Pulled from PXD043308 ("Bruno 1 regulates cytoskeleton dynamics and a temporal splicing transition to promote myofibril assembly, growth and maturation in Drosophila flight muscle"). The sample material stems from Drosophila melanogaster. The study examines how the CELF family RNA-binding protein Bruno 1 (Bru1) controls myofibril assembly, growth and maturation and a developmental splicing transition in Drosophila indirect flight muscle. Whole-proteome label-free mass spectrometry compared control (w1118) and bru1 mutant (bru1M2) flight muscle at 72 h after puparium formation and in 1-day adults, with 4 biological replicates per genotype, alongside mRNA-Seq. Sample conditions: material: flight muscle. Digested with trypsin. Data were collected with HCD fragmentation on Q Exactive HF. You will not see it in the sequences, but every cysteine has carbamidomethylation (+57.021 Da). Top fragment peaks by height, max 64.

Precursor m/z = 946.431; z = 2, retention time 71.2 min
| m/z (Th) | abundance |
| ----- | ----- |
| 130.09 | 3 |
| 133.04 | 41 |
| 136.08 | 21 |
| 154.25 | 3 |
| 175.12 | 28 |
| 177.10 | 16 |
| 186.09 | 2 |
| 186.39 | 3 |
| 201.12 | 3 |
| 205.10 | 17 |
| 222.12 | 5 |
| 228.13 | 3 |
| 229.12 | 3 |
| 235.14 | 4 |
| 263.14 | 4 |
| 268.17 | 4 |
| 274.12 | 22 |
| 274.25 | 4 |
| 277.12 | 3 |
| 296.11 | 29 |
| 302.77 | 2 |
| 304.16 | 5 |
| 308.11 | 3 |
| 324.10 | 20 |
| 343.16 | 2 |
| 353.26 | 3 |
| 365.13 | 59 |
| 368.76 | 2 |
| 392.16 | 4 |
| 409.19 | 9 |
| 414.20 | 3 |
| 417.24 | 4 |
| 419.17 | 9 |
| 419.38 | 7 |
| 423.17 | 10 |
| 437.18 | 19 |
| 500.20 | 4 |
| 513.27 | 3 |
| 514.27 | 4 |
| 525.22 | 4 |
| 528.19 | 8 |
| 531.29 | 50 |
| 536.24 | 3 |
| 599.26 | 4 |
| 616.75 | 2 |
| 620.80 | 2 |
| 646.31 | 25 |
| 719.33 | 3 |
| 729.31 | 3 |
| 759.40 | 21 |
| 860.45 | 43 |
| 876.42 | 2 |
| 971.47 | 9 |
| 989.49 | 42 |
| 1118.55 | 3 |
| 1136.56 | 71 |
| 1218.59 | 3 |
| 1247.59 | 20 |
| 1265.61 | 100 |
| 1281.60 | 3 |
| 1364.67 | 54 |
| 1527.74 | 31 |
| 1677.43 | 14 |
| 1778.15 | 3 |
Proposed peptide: GFCYVEFETLDNLER 0.99
Mods: only the fixed ones; Molecular formula: C84H122N20O28S; Backbone bonds with an ion: 13 of 14; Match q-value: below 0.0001; Precursor neutral mass: 1890.847 Da; Residues the ladder does not order: G1-F2
Labelled peaks: 175.12 is y1+, 304.16 is y2+, 417.24 is y3+, 531.29 is y4+, 646.31 is y5+, 759.40 is y6+, 860.45 is y7+, 989.49 is y8+, 1136.56 is y9+, 1265.61 is y10+, 1364.67 is y11+, 1527.74 is y12+, 205.10 is b2+, 365.13 is b3+, 528.19 is b4+, 513.27 is y4-H2O+, 514.27 is y4-NH3+, 971.47 is y8-H2O+, 1118.55 is y9-H2O+, 1247.59 is y10-H2O+, 177.10 is a2+, 500.20 is a4+, 228.13 is internal NL, 235.14 is internal YV-CO, 263.14 is internal YV, 277.12 is internal EF, 296.11 is internal CY-CO, 308.11 is internal FC, 324.10 is internal CY, 343.16 is internal LDN, 423.17 is internal CYV, 133.04 is Imm-C(cam), 136.08 is Imm-Y